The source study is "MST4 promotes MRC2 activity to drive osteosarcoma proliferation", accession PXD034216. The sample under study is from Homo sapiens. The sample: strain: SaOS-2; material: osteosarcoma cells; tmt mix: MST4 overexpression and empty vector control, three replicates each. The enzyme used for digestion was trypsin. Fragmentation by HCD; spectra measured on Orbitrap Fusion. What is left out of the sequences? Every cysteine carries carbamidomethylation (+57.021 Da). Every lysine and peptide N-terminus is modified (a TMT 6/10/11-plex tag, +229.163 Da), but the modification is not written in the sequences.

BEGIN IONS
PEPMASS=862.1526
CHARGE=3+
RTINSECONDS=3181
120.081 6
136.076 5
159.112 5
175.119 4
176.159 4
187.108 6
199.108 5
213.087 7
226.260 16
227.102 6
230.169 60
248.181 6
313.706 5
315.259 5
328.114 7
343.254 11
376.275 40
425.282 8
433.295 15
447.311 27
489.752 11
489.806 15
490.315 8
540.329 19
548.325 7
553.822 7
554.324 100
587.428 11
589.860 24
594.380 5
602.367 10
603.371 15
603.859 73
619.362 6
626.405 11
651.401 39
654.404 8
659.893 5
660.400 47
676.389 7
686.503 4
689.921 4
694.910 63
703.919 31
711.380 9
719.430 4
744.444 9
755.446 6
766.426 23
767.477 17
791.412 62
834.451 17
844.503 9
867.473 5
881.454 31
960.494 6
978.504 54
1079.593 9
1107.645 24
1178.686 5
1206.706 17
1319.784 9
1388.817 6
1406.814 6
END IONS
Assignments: Imm-F = 120.081, Imm-Y = 136.076, internal-SV-28 = 159.112, internal-SV = 187.108, internal-TP = 199.108, internal-PN[+0.9840] = 213.087, tag ion = 230.169, internal-PN[+0.9840]D = 328.114, y1 = 376.275, b3^2+ = 425.282, y2 = 447.311, y7^2+ = 489.752, b4^2+ = 489.806, b5^2+ = 554.324, b1 = 587.428, y3 = 594.380, b6^2+ = 603.859, y4 = 651.401, b7^2+ = 660.400, b2 = 686.503, b8-18^2+ = 694.910, b8^2+ = 703.919, b9-18^2+ = 744.444, y5 = 766.426, y6 = 881.454, y7-18 = 960.494, y7 = 978.504, b5 = 1107.645, b6 = 1206.706, b7 = 1319.784, b8-18 = 1388.817, b8 = 1406.814
First choice: KVYEEVLSVTPN[+0.9840]DGFAK
Estimated probability: 0.99
Could also be: none found
Explained intensity: 69%
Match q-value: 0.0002
Protein: Aspartyl/asparaginyl beta-hydroxylase (ASPH, Q12797)
Residues: 475-491
Species: Homo sapiens
Order taken from the database: V9-T10